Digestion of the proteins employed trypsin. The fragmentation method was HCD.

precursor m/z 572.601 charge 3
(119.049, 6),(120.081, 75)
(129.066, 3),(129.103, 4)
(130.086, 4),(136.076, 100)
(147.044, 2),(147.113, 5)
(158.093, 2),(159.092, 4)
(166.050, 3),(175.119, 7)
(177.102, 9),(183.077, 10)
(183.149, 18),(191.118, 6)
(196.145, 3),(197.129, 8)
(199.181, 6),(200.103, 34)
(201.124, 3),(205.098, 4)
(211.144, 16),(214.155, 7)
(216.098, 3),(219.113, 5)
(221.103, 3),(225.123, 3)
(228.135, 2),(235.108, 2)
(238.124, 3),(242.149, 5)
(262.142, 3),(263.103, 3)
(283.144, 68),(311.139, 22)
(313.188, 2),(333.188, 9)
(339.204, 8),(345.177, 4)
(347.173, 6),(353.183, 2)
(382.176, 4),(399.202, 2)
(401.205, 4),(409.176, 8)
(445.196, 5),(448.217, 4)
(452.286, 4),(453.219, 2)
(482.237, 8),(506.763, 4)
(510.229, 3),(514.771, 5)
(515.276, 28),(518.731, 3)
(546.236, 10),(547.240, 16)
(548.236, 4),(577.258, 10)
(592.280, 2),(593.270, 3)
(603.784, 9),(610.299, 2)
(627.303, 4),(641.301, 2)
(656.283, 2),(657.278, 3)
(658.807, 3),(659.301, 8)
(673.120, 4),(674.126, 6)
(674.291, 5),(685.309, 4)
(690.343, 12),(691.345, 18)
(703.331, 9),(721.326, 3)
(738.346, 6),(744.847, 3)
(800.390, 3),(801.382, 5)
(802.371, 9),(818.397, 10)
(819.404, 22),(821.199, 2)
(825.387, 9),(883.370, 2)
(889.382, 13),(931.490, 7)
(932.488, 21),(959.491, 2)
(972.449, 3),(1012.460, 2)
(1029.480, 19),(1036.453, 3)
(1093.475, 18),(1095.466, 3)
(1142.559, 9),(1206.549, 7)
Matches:
1) YFAQIGFSQQHM[+15.9949]DK | high, 99%
PTMs: oxidation on M12
Monoisotopic mass: 1714.7773 Da
Backbone bonds with an ion: 11 of 13
Precursor neutral mass: 1714.781 Da
Order taken from the database: Y1-F2, S8-Q9
Marked peaks: 120.081 [imm(F)], 129.103 [y1-H2O], 130.086 [y1-NH3], 136.076 [imm(Y)], 147.113 [y1], 177.102 [int GF-CO], 191.118 [int FA-CO], 200.103 [int AQ], 205.098 [int GF], 214.155 [int QI-CO], 216.098 [int SQ], 219.113 [int FA], 235.108 [int FS], 242.149 [int QI], 262.142 [y2], 283.144 [a2], 311.139 [b2], 313.188 [int AQI], 345.177 [y3-CH4SO], 347.173 [int FAQ], 382.176 [b3], 409.176 [y3], 445.196 [y7 2+], 482.237 [y4-CH4SO], 518.731 [y8 2+], 546.236 [y4], 547.240 [y9 2+], 603.784 [y10 2+], 610.299 [y5-CH4SO], 656.283 [y5-H2O], 658.807 [y11-H2O 2+], 659.301 [y11-NH3 2+], 674.291 [y5], 703.331 [y12 2+], 825.387 [y7-CH4SO], 889.382 [y7], 972.449 [y8-CH4SO], 1029.480 [y9-CH4SO], 1036.453 [y8], 1093.475 [y9], 1142.559 [y10-CH4SO], 1206.549 [y10]
Probable second peptide in the scan: LPLQIEDASR, charge 2, m/z 571.32; its peaks: 175.119 [y1], 211.144 [b2], 333.188 [y3], 448.217 [y4], 452.286 [b4], 577.258 [y5], 690.343 [y6], 818.397 [y7], 931.490 [y8]